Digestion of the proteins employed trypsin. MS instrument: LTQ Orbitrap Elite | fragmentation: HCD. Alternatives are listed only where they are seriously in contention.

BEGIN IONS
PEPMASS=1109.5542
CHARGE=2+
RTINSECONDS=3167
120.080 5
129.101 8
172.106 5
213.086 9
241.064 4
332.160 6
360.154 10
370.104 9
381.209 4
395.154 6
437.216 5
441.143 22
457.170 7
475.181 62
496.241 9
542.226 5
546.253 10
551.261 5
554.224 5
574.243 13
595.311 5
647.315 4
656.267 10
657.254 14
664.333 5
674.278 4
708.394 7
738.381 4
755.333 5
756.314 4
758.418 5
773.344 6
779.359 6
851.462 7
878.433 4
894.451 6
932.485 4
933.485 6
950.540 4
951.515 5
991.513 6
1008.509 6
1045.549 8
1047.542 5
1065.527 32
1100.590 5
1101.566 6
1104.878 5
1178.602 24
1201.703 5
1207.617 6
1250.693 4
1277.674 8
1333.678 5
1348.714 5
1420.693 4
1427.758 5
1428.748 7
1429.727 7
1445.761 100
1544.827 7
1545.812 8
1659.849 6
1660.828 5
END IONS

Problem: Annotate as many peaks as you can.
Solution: 381.209 y(3), 496.241 y(4), 595.311 y(5), 708.394 y(6), 894.451 y(8), 1008.509 y(9), 1065.527 y(10), 1178.602 y(11), 1277.674 y(12), 1348.714 y(13), 1445.761 y(14), 1544.827 y(15), 1659.849 y(16), 674.278 b(6), 773.344 b(7), 129.101 y(1)-H2O, 1427.758 y(14)-H2O, 1428.748 y(14)-NH3, 395.154 b(4)-NH3, 542.226 b(5)-NH3, 656.267 b(6)-H2O, 657.254 b(6)-NH3, 755.333 b(7)-H2O, 756.314 b(7)-NH3, 172.106 a(2), 213.086 internal PD, 360.154 internal PDF, 475.181 internal PDFD, 120.080 immonium F

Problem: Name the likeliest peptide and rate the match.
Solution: QAPDFDVPAVLGNGEIVDSFK, 0.99